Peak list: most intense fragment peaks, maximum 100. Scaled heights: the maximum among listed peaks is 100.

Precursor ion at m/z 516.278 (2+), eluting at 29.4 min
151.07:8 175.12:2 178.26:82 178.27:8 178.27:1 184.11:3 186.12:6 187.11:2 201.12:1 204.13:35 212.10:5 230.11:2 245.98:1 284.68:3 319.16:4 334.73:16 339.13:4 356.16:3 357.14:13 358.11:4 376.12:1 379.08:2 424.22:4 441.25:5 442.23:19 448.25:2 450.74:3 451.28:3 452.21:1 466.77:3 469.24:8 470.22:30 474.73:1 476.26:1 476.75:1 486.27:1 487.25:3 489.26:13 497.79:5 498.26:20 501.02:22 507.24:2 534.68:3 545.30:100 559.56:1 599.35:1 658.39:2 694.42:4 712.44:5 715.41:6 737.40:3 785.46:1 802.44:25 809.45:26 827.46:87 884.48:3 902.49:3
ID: QTSGLPSSVR
Confidence in the match: high, 99%
Modified residues: none
Elemental formula: C42H74N14O16
Theoretical neutral mass: 1030.5407 Da
Explained intensity: 32%
Cleavages seen: 6 of 9
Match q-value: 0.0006
Fragment ions: 175.12 [y1]; 212.10 [b2-H2O]; 230.11 [b2]; 356.16 [b4-H2O]; 357.14 [b4-NH3]; 448.25 [y4]; 469.24 [b5-H2O]; 470.22 [b5-NH3]; 487.25 [b5]; 545.30 [y5]; 658.39 [y6]; 715.41 [y7]; 802.44 [y8]

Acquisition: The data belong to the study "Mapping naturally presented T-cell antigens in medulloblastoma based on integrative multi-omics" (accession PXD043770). Derived from Homo sapiens. Sample conditions: material: brain tumor tissue; clinical group: medulloblastoma; extract: HLA class I immunoprecipitation (W6/32). Data were acquired on peptides that had not been treated with a protease. Acquisition: CID on Orbitrap Fusion Lumos.